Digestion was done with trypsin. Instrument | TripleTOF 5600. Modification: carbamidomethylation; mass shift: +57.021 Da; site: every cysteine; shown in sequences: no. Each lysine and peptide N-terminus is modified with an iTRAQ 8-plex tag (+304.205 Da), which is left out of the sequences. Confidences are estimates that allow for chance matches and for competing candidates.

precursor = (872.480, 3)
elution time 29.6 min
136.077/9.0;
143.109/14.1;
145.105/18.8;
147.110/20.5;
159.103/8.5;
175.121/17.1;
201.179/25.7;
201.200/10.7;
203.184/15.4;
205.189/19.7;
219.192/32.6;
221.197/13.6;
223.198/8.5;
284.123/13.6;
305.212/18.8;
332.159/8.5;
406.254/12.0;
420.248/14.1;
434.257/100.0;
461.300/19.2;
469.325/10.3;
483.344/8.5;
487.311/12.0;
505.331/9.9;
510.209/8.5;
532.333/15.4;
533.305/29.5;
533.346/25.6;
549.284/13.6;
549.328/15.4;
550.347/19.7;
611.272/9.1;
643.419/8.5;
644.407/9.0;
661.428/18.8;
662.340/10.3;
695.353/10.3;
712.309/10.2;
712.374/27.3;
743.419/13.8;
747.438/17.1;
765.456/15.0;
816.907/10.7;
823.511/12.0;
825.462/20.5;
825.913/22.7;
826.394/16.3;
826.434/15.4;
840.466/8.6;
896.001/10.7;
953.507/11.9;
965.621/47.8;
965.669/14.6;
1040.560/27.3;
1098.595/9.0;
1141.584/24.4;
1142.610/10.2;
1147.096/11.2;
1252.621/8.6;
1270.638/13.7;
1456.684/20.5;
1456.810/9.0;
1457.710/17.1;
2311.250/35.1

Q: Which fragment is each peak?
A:
175.121: y1
712.374: y6
825.462: y7
953.507: y8
1040.560: y9
1141.584: y10
1270.638: y11
1456.684: y13
825.913: y15++
434.257: b1
965.621: b3
896.001: b11++
332.159: y3-NH3
695.353: y6-NH3
1252.621: y11-H2O
816.907: y15-H2O++
1456.810: b8-H2O
406.254: a1
505.331: a2
611.272: int PPGEET
136.077: Y immonium
305.212: tag ion

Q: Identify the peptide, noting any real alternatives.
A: EVKPPGEETSQLYSISSR
Estimated confidence: high
Alternative assignments: none

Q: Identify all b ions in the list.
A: b1, b3 and b11.

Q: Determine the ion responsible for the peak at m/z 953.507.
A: The peak at m/z 953.507 comes from y8, that is, the last 8 residues (QLYSISSR), charge 1+.

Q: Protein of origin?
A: Pro-interleukin-16 (IL16, A0ABI7ZVL7), residues 1135 to 1152.

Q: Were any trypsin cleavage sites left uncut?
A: Missed sites: 0.